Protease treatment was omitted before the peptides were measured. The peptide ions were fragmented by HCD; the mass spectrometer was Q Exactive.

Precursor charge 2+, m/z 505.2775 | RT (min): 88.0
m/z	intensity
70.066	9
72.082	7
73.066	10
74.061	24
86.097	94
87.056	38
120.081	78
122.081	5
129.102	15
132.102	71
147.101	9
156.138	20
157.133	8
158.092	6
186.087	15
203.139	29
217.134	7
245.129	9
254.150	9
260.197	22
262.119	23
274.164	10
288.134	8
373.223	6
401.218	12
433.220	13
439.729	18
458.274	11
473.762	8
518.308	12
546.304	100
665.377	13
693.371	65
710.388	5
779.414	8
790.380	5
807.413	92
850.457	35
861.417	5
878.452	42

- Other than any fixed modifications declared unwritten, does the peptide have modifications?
  None to report.

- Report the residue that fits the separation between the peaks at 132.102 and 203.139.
  Spacing 71.037 -> alanine (A), residue mass 71.037.

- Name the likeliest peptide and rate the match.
  REFLFNAI [99%]

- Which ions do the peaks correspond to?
  86.097 is imm(L/I) | 87.056 is imm(N) | 120.081 is imm(F) | 132.102 is y(1) | 158.092 is int(NA-CO) | 186.087 is int(NA) | 203.139 is y(2) | 262.119 is int(FN) | 433.220 is b(3) | 439.729 is b(7)²⁺ | 518.308 is a(4) | 546.304 is b(4) | 665.377 is a(5) | 693.371 is b(5) | 807.413 is b(6) | 850.457 is a(7) | 861.417 is b(7)-NH3 | 878.452 is b(7)

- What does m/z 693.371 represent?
  It is b(5) at m/z 693.371: the first 5 residues (REFLF), charge 1+.

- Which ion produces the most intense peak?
  Ion: b(4). m/z: 546.304. Corresponds to the first 4 residues (REFL), charge 1+.

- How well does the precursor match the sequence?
  Taking 505.2769 as the calculated m/z, the error equals +1.2 ppm.

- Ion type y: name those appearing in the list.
  y1 and y2.